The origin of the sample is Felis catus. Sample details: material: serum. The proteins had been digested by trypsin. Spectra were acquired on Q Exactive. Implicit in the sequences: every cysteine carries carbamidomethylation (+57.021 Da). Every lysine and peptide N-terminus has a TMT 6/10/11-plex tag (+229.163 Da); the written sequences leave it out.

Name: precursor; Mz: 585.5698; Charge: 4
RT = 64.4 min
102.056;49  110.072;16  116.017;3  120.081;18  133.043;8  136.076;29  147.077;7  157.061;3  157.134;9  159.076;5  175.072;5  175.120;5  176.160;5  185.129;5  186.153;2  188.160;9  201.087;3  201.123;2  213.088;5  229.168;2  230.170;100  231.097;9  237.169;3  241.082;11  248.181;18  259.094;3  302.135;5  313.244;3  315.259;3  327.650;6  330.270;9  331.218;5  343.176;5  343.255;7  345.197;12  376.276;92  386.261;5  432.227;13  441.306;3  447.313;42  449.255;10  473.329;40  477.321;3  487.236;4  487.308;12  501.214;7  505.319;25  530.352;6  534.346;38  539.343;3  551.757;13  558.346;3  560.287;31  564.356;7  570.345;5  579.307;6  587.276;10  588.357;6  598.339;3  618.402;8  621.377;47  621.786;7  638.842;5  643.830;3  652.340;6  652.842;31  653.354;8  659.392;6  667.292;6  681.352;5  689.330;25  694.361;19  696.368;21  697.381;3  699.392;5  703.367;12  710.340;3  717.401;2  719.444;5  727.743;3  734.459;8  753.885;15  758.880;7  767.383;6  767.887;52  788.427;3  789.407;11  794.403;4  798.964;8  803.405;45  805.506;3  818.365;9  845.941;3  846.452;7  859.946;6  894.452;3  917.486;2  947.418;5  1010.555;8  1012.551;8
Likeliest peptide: DSQEEEKTEALSSAK (99%)
Modified residues: only the fixed ones; Elemental formula: C90[13C]12H170N21[15N]3O37; Calculated monoisotopic mass: 2338.2472 Da; Share of listed intensity explained: 62%; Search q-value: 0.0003; Protein match: Gelsolin (GSN, A0ABI7X3H6); Residues: 723-737; Organism: Felis catus; Residues whose order the peaks leave open: none
Explained peaks: 102.056 -> imm E | 147.077 -> internal-SS-CO | 157.061 -> internal-SS-H2O | 157.134 -> internal-AL-CO | 159.076 -> internal-SA | 175.072 -> internal-SS | 185.129 -> internal-AL | 201.087 -> internal-EA | 201.123 -> internal-LS | 213.088 -> internal-TE-H2O | 230.170 -> intact tag | 231.097 -> internal-TE | 241.082 -> internal-EE-H2O | 259.094 -> internal-EE | 302.135 -> internal-TEA | 345.197 -> b1 | 376.276 -> y1 | 432.227 -> b2 | 447.313 -> y2 | 487.308 -> internal-EK | 534.346 -> y3 | 560.287 -> b3 | 570.345 -> internal-EKT-H2O | 588.357 -> internal-EKT | 621.377 -> y4 | 643.830 -> b7-H2O++ | 652.842 -> b7++ | 659.392 -> internal-KTEA | 689.330 -> b4 | 694.361 -> b8-H2O++ | 703.367 -> b8++ | 717.401 -> internal-EEKT | 734.459 -> y5 | 758.880 -> b9-H2O++ | 767.887 -> b9++ | 794.403 -> b10-H2O++ | 803.405 -> b10++ | 805.506 -> y6 | 818.365 -> b5 | 859.946 -> b11++ | 894.452 -> b12-H2O++ | 947.418 -> b6